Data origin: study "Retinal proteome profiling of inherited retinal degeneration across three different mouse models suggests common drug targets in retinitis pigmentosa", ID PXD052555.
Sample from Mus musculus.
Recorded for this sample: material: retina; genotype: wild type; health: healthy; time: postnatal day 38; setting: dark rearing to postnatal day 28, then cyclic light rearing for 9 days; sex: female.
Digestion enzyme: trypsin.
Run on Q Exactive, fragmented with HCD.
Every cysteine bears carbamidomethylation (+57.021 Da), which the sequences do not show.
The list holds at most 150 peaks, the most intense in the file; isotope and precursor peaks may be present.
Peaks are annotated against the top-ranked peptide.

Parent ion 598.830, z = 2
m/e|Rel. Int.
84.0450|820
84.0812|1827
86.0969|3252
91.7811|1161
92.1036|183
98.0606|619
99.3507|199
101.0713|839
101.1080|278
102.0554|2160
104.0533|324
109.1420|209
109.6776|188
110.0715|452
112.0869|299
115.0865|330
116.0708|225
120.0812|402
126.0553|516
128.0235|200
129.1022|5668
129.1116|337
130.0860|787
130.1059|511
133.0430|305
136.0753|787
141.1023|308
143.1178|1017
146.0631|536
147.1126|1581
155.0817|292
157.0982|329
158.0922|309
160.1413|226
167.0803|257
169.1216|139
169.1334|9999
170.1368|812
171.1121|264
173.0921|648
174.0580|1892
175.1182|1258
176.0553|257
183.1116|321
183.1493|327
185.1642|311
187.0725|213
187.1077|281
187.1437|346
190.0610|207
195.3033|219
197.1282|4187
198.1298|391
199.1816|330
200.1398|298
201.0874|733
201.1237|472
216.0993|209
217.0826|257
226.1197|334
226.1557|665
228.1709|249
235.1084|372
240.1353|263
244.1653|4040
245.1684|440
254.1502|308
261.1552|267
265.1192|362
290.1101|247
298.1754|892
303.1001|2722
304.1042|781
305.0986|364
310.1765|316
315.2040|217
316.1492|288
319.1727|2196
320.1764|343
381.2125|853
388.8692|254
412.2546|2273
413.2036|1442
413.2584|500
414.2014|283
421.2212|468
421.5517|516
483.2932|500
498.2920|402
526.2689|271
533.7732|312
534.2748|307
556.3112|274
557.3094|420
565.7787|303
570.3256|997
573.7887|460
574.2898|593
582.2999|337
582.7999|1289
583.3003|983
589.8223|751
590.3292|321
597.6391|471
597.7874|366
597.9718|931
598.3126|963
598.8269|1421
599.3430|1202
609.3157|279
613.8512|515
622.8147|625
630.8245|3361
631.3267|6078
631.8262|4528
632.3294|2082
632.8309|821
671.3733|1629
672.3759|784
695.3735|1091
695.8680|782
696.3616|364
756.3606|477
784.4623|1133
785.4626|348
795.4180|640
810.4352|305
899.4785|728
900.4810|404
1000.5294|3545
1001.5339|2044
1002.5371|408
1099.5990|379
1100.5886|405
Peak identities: 147.1126 [y1], 244.1653 [y2], 315.2040 [y3], 412.2546 [y4], 483.2932 [y5], 570.3256 [y6], 671.3733 [y7], 784.4623 [y8], 899.4785 [y9], 1000.5294 [y10], 1099.5990 [y11], 197.1282 [b2], 298.1754 [b3], 413.2036 [b4], 129.1022 [y1-18], 130.0860 [y1-17], 226.1557 [y2-18], 169.1334 [a2], 589.8223 [p-18^2], 598.8269 [p^2], 240.1353 [int(APA)], 316.1492 [int(VTD)], 84.0812 [K-17 immonium], 86.0969 [L/I immonium], 101.1080 [K immonium], 130.1059 [y1-18 isotope], 170.1368 [a2 isotope], 198.1298 [b2 isotope], 245.1684 [y2 isotope], 413.2584 [y4 isotope], 590.3292 [p-18^2 isotope], 672.3759 [y7 isotope], 785.4626 [y8 isotope], 900.4810 [y9 isotope], 1001.5339 [y10 isotope], 1002.5371 [y10 2nd isotope]
Candidate: PVTDLTSAPAPK
Confidence: 0.99
Mods: none | Species: Mus musculus | Order not shown by the fragments: none